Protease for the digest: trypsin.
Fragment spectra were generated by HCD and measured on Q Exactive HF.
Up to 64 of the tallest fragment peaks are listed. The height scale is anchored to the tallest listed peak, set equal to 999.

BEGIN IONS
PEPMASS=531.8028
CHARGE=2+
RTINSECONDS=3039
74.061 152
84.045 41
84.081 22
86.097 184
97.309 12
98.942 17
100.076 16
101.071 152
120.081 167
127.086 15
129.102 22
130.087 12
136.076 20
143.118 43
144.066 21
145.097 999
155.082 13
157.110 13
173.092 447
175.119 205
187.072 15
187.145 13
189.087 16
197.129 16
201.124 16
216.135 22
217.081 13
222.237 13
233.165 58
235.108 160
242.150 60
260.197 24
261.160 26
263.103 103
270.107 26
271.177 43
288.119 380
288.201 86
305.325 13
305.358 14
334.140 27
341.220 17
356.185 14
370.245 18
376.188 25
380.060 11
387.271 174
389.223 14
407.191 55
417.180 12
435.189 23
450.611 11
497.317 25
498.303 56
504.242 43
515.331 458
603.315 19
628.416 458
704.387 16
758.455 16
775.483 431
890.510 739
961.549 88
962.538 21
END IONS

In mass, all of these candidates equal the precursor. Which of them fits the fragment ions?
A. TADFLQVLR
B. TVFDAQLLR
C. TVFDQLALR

A. Counting the matched b and y ions gives 11 for A, 4 for B and 4 for C.

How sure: secure, 99%
Assignments: [(145.097, "a2"), (890.510, "y7"), (628.416, "y5"), (515.331, "y4"), (173.092, "b2"), (775.483, "y6"), (288.119, "b3"), (175.119, "y1"), (86.097, "Imm-L/I"), (387.271, "y3"), (120.081, "Imm-F"), (235.108, "int. DF-CO"), (101.071, "Imm-Q"), (74.061, "a1"), (263.103, "int. DF"), (961.549, "y8"), (288.201, "y2"), (242.150, "int. LQ"), (233.165, "int. FL-CO"), (498.303, "y4-NH3"), (407.191, "a4"), (271.177, "y2-NH3"), (84.045, "Imm-Q-NH3"), (334.140, "int. ADF"), (270.107, "b3-H2O"), (261.160, "int. FL"), (376.188, "int. DFL"), (497.317, "y4-H2O"), (435.189, "b4"), (370.245, "y3-NH3"), (341.220, "int. LQV"), (758.455, "y6-NH3"), (187.072, "int. AD"), (155.082, "b2-H2O"), (157.110, "y1-H2O"), (417.180, "b4-H2O")]